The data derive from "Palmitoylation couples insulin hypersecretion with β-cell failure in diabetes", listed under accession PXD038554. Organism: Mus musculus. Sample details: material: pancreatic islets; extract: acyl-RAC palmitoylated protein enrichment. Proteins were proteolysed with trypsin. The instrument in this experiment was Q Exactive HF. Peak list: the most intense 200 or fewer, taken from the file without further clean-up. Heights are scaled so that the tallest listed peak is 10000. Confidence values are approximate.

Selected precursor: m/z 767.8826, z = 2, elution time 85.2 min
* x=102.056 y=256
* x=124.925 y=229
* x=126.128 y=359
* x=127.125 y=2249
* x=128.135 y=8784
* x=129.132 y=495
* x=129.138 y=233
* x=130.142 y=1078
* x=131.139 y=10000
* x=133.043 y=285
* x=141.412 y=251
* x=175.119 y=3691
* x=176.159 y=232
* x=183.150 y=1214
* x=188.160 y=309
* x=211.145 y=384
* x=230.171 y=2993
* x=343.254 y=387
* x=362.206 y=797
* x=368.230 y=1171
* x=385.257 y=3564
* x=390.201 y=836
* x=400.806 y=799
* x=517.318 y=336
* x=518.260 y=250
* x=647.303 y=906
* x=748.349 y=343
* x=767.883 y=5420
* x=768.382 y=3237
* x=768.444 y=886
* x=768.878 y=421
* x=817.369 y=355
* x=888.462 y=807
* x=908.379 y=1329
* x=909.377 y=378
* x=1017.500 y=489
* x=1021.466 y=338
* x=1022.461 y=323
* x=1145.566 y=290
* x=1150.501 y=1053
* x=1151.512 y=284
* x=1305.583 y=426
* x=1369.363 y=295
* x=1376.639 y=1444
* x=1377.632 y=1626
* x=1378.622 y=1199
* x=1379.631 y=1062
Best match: (tmt)-C(cam)QETC(cam)IEPIR, 0.99
Monoisotopic mass: 1533.7482 Da
Mass error: +1.6 ppm
Residues whose order the peaks leave open: P8-I9
Matched peaks:
E immonium	102.056
reporter ion	126.128
reporter ion	127.125
reporter ion	128.135
reporter ion	129.132
reporter ion	129.138
reporter ion	130.142
reporter ion	131.139
C(cam) immonium	133.043
y1	175.119
internal-PI-CO	183.150
internal-PI	211.145
intact tag	230.171
a1	362.206
y3-NH3	368.230
y3	385.257
b1	390.201
b2	518.260
b3	647.303
b4	748.349
prec²⁺	767.883
prec²⁺ 13C	768.382
prec²⁺ 13C2	768.878
y7	888.462
b5	908.379
b5 13C	909.377
y8	1017.500
b6	1021.466
b6 13C	1022.461
y9	1145.566
b7	1150.501
b7 13C	1151.512